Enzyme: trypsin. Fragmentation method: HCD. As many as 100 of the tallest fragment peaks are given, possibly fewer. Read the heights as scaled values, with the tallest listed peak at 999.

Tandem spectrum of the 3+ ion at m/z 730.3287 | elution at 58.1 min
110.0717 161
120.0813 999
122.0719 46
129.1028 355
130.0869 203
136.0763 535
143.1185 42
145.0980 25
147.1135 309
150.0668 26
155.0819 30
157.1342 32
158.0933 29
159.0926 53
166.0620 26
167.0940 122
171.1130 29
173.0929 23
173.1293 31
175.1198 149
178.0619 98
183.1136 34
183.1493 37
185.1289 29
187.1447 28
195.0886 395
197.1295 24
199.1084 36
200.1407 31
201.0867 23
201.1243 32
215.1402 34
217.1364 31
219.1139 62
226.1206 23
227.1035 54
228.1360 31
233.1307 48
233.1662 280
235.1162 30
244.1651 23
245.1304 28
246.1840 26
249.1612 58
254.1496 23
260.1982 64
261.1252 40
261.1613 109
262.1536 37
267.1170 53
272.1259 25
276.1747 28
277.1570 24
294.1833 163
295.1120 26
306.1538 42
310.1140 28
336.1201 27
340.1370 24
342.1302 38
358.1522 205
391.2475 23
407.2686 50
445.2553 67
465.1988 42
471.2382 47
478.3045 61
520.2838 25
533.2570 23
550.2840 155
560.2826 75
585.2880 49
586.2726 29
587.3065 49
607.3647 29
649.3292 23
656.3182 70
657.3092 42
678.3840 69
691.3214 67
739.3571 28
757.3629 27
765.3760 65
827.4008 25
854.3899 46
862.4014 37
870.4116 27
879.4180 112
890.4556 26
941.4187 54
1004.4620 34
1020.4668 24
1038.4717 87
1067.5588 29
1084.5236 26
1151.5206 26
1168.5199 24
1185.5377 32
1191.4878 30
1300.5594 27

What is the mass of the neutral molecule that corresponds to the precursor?
Take the m/z, subtract 1.00728, multiply what remains by 3, and you get 2187.964 Da.

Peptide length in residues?
The peptide has 19 residues.

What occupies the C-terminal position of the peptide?
Arginine, written R.

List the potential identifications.
GDYFLVGHDFPSYMDAQAR
Probability correct: 99%
Competing matches: none

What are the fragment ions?
H immonium at 110.0717; F immonium at 120.0813; Y immonium at 136.0763; y1-NH3 at 158.0933; y1 at 175.1198; int(GHD) at 310.1140; b3 at 336.1201; y4 at 445.2553; y5 at 560.2826; y6 at 691.3214; y7 at 854.3899; y8 at 941.4187; b9 at 1004.4620; y9-H2O at 1020.4668; y9 at 1038.4717; b10 at 1151.5206; y10-NH3 at 1168.5199; y10 at 1185.5377; y11 at 1300.5594

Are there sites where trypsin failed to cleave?
No site was missed.

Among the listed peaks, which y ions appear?
y1, y4, y5, y6, y7, y8, y9, y10 and y11.

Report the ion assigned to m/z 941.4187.
You are looking at y8 at m/z 941.4187, which corresponds to the last 8 residues (SYMDAQAR), charge 1+.

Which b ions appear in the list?
b3, b9 and b10.